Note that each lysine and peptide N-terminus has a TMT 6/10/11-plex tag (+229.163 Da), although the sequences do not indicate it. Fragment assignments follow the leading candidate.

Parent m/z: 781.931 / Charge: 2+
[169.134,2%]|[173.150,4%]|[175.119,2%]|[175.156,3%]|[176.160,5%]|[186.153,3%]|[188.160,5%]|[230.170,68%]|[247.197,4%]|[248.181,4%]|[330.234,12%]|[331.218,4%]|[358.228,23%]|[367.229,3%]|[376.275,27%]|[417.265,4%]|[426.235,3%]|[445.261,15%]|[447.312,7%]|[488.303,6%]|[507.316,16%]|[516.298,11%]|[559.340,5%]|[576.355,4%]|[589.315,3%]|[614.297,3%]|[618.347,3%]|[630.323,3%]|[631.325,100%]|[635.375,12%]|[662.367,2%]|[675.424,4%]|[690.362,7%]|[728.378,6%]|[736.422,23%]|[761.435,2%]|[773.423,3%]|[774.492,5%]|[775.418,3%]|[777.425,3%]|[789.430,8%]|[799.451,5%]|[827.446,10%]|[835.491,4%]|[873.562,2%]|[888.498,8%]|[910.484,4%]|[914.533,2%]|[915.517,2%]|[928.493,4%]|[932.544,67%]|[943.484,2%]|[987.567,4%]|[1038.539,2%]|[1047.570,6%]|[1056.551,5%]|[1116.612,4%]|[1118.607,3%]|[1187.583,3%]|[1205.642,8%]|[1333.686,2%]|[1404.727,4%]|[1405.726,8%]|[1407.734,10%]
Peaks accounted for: cleaved tag 230.170, a1 330.234, b1 358.228, y1 376.275, a2 417.265, int. PVTQ 426.235, b2 445.261, a3 488.303, y2 507.316, b3 516.298, b4-NH3 614.297, y3-NH3 618.347, b4 631.325, y3 635.375, b5 728.378, y4 736.422, prec-NH3^2+ 773.423, a6 799.451, b6 827.446, y5 835.491, b7-H2O 910.484, y6-H2O 914.533, y6-NH3 915.517, b7 928.493, y6 932.544, b8-H2O 1038.539, y7 1047.570, b8 1056.551, y8 1118.607, b9 1187.583, y9 1205.642
Possible peptides:
* QSADPVTQMK | 99%
Modifications: only the fixed ones | Molecular formula: C61[13C]8H117N15[15N]2O21S | Monoisotopic mass: 1561.8540 Da | Matched intensity: 77% | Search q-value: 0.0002 | Order not shown by the fragments: none

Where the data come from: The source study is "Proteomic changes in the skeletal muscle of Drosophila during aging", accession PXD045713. Source species: Drosophila melanogaster. Recorded for this sample: run type: fraction series; strain: w1118; material: thorax (skeletal muscle), male; mixed conditions: age 1 week and 8 weeks; fraction: 13. Enzymatic digestion was performed using trypsin. The peptide ions were fragmented by HCD; the mass spectrometer was Orbitrap Fusion.